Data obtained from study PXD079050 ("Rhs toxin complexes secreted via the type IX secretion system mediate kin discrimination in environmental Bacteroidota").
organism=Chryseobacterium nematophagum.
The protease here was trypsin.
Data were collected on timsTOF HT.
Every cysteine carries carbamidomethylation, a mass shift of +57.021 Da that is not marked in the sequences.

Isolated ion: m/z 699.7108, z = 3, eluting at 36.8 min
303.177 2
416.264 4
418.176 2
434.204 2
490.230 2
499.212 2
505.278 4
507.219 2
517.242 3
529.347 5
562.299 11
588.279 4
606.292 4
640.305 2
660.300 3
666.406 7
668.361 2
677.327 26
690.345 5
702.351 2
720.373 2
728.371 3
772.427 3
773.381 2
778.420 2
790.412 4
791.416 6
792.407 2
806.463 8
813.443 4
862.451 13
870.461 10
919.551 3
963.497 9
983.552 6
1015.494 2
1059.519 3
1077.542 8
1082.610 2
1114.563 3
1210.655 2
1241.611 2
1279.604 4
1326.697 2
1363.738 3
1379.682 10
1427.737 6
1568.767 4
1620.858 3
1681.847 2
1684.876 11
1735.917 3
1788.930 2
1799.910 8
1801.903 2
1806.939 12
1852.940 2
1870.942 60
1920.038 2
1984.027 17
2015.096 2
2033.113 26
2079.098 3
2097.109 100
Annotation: y3 +GAR at 303.177 | y4 +I at 416.264 | y5 +I at 529.347 | y6 +H at 666.406 | y7 +M(+15.99) at 813.443 | y8 +G at 870.461 | y9 +L at 983.552 | y10 +V at 1082.610 | y12 +DE at 1326.697 | y13 +T at 1427.737 | y14^2 +K at 778.420 | y15 +E at 1684.876 | y16 +D at 1799.910 | y17 +A at 1870.942 | y18 +I at 1984.027 | b9 at 1015.494 | b10 +V at 1114.563 | b14 at 1568.767 | b15 +I at 1681.847 | y8-CH4SO at 806.463 | y9-CH4SO at 919.551 | y13-CH4SO at 1363.738 | y17-CH4SO at 1806.939 | y17-H2O at 1852.940 | y18-CH4SO at 1920.038 | p at 2097.109
Best match: IIADEKTDEVLGM(+15.99)HIIGAR 0.99
Chemical formula: C90H153N25O30S; Explained intensity: 61%; Backbone bonds with an ion: 15 of 18; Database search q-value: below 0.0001; Protein: Dihydrolipoyl dehydrogenase (lpdA, A0A3M7TIV1); Order not shown by the fragments: D8-E9, G17-R19